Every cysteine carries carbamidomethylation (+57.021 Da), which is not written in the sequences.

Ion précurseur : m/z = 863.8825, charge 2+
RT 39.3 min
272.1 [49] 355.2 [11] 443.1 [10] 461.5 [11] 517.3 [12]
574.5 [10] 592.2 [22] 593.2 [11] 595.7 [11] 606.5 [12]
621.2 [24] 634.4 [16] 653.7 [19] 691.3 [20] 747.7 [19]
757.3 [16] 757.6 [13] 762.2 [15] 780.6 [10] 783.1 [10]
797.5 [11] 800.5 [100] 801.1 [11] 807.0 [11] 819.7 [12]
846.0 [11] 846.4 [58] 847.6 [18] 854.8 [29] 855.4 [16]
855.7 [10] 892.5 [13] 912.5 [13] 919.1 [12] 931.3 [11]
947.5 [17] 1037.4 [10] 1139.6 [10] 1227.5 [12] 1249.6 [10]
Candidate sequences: {"VDSFTDDQKVECQR": 0.90}
Protein's organism: Prymnesium parvum | Precursor neutral mass: 1725.750 Da | Residues whose order the peaks leave open: V1-D7, Q8-K9, E11-R14
Assignments: 854.8 precursor-H2O^2 | 592.2 y4 | 691.3 y5 | 947.5 y7 | 762.2 b7-H2O | 593.2 y4 M+1

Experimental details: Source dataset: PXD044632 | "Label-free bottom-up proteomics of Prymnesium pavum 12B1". This sample is of Prymnesium parvum origin. Sample conditions: strain: 12B1; material: lyophilized cell pellet; extract: tryptic peptides (urea/SDS lysate). The proteins underwent trypsin digestion. The peptide ions were fragmented by CID; the mass spectrometer was Orbitrap Fusion. The fragment scans are low resolution (about ±0.5 m/z).